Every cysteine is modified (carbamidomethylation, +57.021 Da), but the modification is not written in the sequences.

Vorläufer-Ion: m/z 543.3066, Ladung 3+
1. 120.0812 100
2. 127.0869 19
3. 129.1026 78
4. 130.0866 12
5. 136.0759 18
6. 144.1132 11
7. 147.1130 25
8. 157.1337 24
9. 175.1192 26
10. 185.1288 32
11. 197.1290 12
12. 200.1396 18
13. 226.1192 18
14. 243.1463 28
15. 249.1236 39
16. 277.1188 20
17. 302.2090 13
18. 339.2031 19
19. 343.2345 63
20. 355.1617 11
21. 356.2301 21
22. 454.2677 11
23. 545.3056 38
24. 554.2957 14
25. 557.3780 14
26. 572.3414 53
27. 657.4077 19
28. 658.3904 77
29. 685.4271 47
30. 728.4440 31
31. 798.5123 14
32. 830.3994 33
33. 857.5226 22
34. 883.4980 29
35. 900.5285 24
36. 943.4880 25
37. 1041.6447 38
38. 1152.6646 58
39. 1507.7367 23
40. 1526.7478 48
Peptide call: FEAKPAGELLTQPVK
Est. probability: 0.99
Could also be: none found
Mods: none | Elemental formula: C75H122N18O22 | Explained intensity: 52% | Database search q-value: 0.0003 | Protein match: Mannose-6-phosphate isomerase (manA, A0A7H8UIN6) | Residues: 293-307 | Taxon: Enterobacter cloacae
Assigned peaks: {"F immonium": 120.0812, "y1-H2O": 129.1026, "y1-NH3": 130.0866, "y1": 147.1130, "int. PV": 197.1290, "int. AK": 200.1396, "int. QP": 226.1192, "a2": 249.1236, "b2": 277.1188, "y3": 343.2345, "int. PAGE": 355.1617, "y4-NH3": 454.2677, "y5": 572.3414, "y6": 685.4271, "y7": 798.5123, "b8": 830.3994, "b9": 943.4880, "y11": 1152.6646}

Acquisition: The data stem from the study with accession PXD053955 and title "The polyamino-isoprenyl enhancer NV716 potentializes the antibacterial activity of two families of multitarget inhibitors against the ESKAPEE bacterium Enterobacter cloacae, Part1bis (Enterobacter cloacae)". In terms of species, the sample is from Enterobacter cloacae. Sample details: strain: ATCC 23355; material: cell lysate; extract: streptavidin enrichment of click-labelled proteins. Enzymatic digestion was performed using trypsin. Data were collected on Q Exactive Plus. Multiply charged fragments may be listed at their singly charged m/z, since the data were charge-deconvoluted.